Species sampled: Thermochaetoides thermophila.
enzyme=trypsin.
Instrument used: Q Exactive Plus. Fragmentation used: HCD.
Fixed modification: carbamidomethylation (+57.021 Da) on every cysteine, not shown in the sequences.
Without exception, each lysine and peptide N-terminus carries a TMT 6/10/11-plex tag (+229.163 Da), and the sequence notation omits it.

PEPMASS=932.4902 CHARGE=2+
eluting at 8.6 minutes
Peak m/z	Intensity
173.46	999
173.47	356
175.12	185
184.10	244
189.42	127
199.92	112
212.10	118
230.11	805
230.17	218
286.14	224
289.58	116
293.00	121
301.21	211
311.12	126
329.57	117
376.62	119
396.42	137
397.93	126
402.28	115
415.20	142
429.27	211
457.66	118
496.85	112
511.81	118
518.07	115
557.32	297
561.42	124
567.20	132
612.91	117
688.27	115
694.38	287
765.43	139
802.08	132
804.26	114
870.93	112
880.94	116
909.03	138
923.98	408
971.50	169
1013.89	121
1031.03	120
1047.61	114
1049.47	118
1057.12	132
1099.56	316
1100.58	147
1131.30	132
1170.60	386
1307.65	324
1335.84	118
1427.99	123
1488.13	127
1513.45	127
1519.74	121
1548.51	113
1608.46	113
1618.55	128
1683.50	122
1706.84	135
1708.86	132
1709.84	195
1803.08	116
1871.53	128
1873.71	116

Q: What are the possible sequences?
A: AQQHAQAQAQAQAQR
Conf.: high

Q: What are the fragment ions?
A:
* 175.12 = y(1)
* 971.50 = y(9)
* 1099.56 = y(10)
* 1170.60 = y(11)
* 1307.65 = y(12)
* 301.21 = b(1)
* 429.27 = b(2)
* 557.32 = b(3)
* 694.38 = b(4)
* 765.43 = b(5)
* 923.98 = prec-NH3^2
* 230.17 = tag ion

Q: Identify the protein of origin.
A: Putative GATA zinc finger protein (CTHT_0039030, G0S3V6, Chaetomium thermophilum), residues 403 to 417.

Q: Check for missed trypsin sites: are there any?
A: Zero.

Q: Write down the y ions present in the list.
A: y1, y9, y10, y11 and y12.